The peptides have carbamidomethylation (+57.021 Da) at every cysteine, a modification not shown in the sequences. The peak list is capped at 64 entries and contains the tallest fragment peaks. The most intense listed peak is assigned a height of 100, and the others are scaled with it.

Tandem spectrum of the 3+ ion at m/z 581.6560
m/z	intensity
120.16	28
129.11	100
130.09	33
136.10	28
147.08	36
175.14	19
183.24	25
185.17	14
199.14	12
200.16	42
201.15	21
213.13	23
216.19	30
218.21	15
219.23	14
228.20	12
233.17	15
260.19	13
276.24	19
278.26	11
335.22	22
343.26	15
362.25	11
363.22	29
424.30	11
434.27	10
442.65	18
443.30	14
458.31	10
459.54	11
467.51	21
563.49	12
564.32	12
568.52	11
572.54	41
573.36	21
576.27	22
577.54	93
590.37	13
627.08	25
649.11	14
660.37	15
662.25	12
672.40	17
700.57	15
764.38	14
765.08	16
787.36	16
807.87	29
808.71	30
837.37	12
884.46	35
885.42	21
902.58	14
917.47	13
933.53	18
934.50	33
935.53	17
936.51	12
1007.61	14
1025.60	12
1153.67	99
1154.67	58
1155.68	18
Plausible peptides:
1) KSGAFVPGIRPGEQTAK: 0.99
Calculated mass: 1741.9475 Da | Explained intensity: 45% | Backbone bonds with an ion: 9 of 16 | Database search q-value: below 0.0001 | Protein: Protein translocase subunit SecY (secY, P0AGA4) | Location: 348-364 | Order taken from the database: G3-A4, P7-G12, Q14-T15
Peaks accounted for: 147.08 y1 | 218.21 y2 | 576.27 y5 | 1153.67 y11 | 577.54 y11 2+ | 627.08 y12 2+ | 700.57 y13 2+ | 467.51 y13 3+ | 764.38 y15 2+ | 807.87 y16 2+ | 216.19 b2 | 590.37 b6 | 649.11 b13 2+ | 129.11 y1-H2O | 200.16 y2-H2O | 199.14 b2-NH3 | 120.16 imm. F | 1154.67 y11 iso1

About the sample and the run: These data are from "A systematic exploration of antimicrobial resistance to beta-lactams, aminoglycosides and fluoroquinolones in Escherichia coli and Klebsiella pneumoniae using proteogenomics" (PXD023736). The sample under study is from Escherichia coli. Overnight Mueller-Hinton II broth cultures pelleted; lysis in deoxycholate buffer with heat and sonication, reduction, alkylation, acetone precipitation, trypsin digestion; nano-LC C18 90-min gradient, Orbitrap Fusion Lumos DDA, HCD with ion trap MS/MS. Recorded for this sample: material: cell pellet; medium: Mueller-Hinton II broth; time: overnight culture. Cleaved with trypsin. Instrument: Orbitrap Fusion Lumos; fragmentation: HCD. Fragment masses are of low resolution, good to about 0.5 m/z.